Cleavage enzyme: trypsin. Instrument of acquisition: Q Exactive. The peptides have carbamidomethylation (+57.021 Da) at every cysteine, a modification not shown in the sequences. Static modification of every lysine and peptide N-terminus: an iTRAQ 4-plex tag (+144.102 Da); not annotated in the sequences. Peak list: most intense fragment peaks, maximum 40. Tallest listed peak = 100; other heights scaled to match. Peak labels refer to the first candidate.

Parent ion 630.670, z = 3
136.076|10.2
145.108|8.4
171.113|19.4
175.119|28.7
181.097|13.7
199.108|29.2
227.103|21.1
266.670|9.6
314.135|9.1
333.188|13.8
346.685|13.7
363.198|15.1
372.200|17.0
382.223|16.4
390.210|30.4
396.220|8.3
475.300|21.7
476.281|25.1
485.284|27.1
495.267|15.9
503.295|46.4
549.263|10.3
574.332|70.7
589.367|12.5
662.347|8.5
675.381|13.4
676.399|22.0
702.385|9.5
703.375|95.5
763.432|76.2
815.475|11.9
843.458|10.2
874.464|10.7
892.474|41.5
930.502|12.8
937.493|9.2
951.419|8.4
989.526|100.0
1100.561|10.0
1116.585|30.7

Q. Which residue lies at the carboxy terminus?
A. R (arginine).

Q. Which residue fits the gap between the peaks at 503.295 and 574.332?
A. Taking the difference yields 71.037, in agreement with alanine (A), residue mass 71.037.

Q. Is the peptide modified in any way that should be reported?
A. No, there is none to report.

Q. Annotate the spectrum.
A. y(1) +R 175.119, y(3) +ST 363.198, y(4) +L 476.281, y(5) +I 589.367, y(6) +S 676.399, y(7) +S 763.432, y(7)++ 382.223, y(8) +E 892.474, y(9) +P 989.526, y(9)++ 495.267, b(3) +TGS 390.210, b(4) +I 503.295, b(5) +A 574.332, b(6) +E 703.375, y(8)-H2O 874.464, b(3)-H2O 372.200, b(4)-H2O 485.284, a(4) 475.300, a(6) 675.381, internal PT-CO 171.113, internal PT-H2O 181.097, internal PT 199.108, internal EP 227.103, internal PES 314.135, cleaved tag 145.108

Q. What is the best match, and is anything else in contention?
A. TGSIAEPTPESSILSTR (0.99)

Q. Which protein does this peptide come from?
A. Calmin (Clmn, Q8C5W0), residues 395 to 411.